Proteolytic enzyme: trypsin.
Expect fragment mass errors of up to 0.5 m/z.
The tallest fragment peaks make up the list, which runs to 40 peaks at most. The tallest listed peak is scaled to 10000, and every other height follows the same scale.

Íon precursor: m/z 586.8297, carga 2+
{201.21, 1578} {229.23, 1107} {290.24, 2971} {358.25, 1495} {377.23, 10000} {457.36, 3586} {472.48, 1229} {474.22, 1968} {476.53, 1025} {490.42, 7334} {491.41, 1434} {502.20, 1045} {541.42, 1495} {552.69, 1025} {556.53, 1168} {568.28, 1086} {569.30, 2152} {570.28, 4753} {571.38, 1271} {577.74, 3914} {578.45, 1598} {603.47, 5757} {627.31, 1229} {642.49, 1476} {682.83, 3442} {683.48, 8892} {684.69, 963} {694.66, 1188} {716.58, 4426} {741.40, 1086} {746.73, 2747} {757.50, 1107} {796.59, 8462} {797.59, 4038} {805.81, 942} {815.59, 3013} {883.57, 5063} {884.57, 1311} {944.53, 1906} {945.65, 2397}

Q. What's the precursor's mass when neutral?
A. 1171.645 Da, found by subtracting 1.00728 from the m/z and multiplying the difference by 2.

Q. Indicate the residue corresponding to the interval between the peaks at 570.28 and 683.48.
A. A residue mass of 113.08, that of leucine or isoleucine (L/I), matches the observed gap of 113.20.

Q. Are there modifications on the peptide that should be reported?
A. No, nothing to report.

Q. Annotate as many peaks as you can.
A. 201.21 -> a(2); 229.23 -> b(2); 290.24 -> y(2); 358.25 -> b(3); 377.23 -> y(3); 457.36 -> b(4); 490.42 -> y(4); 491.41 -> y(4) 13C; 570.28 -> b(5); 571.38 -> b(5) 13C; 577.74 -> parent-18^2; 603.47 -> y(5); 683.48 -> b(6); 716.58 -> y(6); 796.59 -> b(7); 797.59 -> b(7) 13C; 815.59 -> y(7); 883.57 -> b(8); 884.57 -> b(8) 13C; 944.53 -> y(8)

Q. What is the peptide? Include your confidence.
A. DIEVLLLSDR
Conf.: 99%

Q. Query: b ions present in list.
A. b2, b3, b4, b5, b6, b7 and b8.

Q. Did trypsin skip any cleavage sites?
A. No, none.

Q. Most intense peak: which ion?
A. m/z 377.23 is y(3): the last 3 residues (SDR), charge 1+.

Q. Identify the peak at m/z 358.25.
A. The ion b(3) accounts for m/z 358.25: the first 3 residues (DIE), charge 1+.